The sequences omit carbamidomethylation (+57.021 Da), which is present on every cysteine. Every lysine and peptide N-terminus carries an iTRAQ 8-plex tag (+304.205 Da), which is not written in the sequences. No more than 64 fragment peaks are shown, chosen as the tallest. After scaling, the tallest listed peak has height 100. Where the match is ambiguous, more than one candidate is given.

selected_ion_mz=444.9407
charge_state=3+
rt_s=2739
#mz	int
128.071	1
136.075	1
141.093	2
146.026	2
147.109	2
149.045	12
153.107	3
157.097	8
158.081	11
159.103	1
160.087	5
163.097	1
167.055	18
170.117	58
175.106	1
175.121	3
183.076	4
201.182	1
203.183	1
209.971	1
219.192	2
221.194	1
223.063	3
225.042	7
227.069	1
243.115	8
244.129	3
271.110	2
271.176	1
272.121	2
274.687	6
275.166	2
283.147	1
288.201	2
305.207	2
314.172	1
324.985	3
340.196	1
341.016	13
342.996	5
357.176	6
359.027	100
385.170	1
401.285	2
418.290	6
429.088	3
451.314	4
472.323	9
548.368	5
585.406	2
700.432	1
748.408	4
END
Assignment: LTNDIALIR
Probability correct: 45%
Next best: LTNDLALIR (prob. 45%)
Leucine and isoleucine cannot be told apart here.
Observed mass: 1331.800 Da
Explained peaks, assuming the first: y1 at 175.121 | y2 at 288.201 | y3 at 401.285 | y4 at 472.323 | y5 at 585.406 | y6 at 700.432 | b1 at 418.290 | b4 at 748.408 | y2-NH3 at 271.176

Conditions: Sample: Penaeus vannamei. Experimental condition: material: hepatopancreas; treatment: white spot syndrome virus infection; time: 12 h post infection. The protease used was trypsin. Spectrometer: Q Exactive HF.